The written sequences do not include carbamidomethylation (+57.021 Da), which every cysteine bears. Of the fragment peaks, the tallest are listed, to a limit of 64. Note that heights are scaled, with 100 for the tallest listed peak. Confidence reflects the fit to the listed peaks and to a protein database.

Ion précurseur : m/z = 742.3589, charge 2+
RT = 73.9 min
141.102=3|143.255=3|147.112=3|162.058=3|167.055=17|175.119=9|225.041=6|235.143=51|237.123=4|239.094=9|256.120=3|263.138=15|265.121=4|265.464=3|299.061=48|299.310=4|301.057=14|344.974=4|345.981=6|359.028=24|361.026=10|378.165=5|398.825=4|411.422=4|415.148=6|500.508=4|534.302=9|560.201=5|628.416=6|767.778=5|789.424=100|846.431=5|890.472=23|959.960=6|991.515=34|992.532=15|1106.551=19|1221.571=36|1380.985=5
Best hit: YVDDTTPSAPVYR [high]
Mods: none
Elemental formula: C66H98N16O23
Calculated mass: 1482.6991 Da
Precursor error: +2.8 ppm
Intensity explained: 56%
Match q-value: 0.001
From protein: Uncharacterized protein (B9G79_10900, A0A1Z3N998)
Residues: 83-95
Protein's organism: Bdellovibrio bacteriovorus
Measured neutral mass: 1482.703 Da
Order not fixed by the main ion series: Y1-V2, P7-A9, P10-Y12
Assignments:
175.119 → y1
235.143 → a2
263.138 → b2
378.165 → b3
534.302 → y4
789.424 → y7
890.472 → y8
991.515 → y9
1106.551 → y10
1221.571 → y11

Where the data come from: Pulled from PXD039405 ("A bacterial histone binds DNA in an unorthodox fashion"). The sample: organism: Bdellovibrio bacteriovorus; material: cells; extract: whole cell extract; method: Q Exactive, HCD, 120 min gradient. Proteins were cut into peptides with trypsin. Fragmentation used: HCD.